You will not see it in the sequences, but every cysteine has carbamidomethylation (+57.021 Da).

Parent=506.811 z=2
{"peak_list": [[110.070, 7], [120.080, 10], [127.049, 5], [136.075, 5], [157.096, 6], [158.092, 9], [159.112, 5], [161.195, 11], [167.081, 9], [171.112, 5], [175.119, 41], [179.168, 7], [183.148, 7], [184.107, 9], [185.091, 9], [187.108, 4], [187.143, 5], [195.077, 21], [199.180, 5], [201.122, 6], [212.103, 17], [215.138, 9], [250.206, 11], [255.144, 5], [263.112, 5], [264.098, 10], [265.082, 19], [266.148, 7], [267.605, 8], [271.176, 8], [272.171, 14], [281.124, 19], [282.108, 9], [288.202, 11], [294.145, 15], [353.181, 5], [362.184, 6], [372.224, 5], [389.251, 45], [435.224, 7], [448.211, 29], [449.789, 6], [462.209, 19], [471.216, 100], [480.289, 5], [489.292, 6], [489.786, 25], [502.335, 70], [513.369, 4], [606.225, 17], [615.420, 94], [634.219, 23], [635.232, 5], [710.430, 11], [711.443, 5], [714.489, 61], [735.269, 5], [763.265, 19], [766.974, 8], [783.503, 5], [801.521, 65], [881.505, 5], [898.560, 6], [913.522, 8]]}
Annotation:
175.12  y1
288.20  y2
389.25  y3
502.34  y4
615.42  y5
714.49  y6
801.52  y7
449.79  y8^2
212.10  b2
158.09  y1-NH3
271.18  y2-NH3
372.22  y3-NH3
783.50  y7-H2O
195.08  b2-NH3
281.12  b3-H2O
282.11  b3-NH3
184.11  a2
157.10  int. PS-CO
159.11  int. SV-CO
167.08  int. PS-H2O
185.09  int. PS
187.11  int. SV
187.14  int. LT-CO
215.14  int. LT
Candidates, best first:
1. NPSVLLTLR	99%
Calculated mass: 1011.6077 Da
Explained intensity: 53%
Bonds covered: 8 of 8
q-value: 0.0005
Protein: Xaa-Pro dipeptidase (Pepd, Q11136)
Location: 140-148
Observed mass: 1011.607 Da
Residues whose order the peaks leave open: none

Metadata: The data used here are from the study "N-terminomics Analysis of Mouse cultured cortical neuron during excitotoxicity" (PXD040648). The biological material was derived from Mus musculus. Conditions of this sample: strain: C57BL/6; material: primary cortical neurons (embryonic, 7 days in vitro); medium: neurobasal medium with B27; extract: N-terminal peptide enrichment (TAILS); fraction: fraction 2. Peptides were produced with trypsin as the protease. The instrument was LTQ Orbitrap, and the fragmentation method was HCD.